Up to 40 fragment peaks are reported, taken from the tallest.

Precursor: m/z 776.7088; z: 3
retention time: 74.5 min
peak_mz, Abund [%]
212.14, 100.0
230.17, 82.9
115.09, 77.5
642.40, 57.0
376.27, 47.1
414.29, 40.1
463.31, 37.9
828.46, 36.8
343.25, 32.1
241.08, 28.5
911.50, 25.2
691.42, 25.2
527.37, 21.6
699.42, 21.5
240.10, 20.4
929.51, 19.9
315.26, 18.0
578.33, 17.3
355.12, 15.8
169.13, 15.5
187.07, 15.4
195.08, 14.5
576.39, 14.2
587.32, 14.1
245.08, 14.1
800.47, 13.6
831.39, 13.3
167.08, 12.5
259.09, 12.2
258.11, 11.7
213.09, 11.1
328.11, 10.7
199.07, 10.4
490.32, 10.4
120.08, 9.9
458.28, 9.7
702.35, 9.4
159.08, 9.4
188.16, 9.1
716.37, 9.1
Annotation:
m/z 343.25: b1
m/z 414.29: b2
m/z 527.37: b3
m/z 642.40: b4
m/z 699.42: b5
m/z 828.46: b6
m/z 929.51: b7
m/z 911.50: b7-H2O
m/z 315.26: a1
m/z 800.47: a6
m/z 230.17: tag ion
Likeliest peptide: [+229.1629]-LALDGETLGEEEQEDEQPP
Match confidence: very likely
Not ruled out: none
Modifications: a TMT 6/10/11-plex tag on the N-terminus | Formula: C95[13C]4H155N22[15N]O41 | Theoretical neutral mass: 2327.0855 Da | Bond coverage: 7 of 18 | From protein: Protein scribble homolog (SCRIB, Q14160) | Position in protein: 1416-1434 | Protein's organism: Homo sapiens | Termini: one end was not made by the enzyme

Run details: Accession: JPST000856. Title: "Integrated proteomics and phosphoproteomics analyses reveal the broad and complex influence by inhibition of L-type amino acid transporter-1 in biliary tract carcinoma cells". The analysed material came from Homo sapiens. Sample details: strain: KKU-213; material: biliary tract cancer cells; extract: IMAC phosphopeptide enrichment. Enzyme used for proteolysis: trypsin. Acquired on Q Exactive.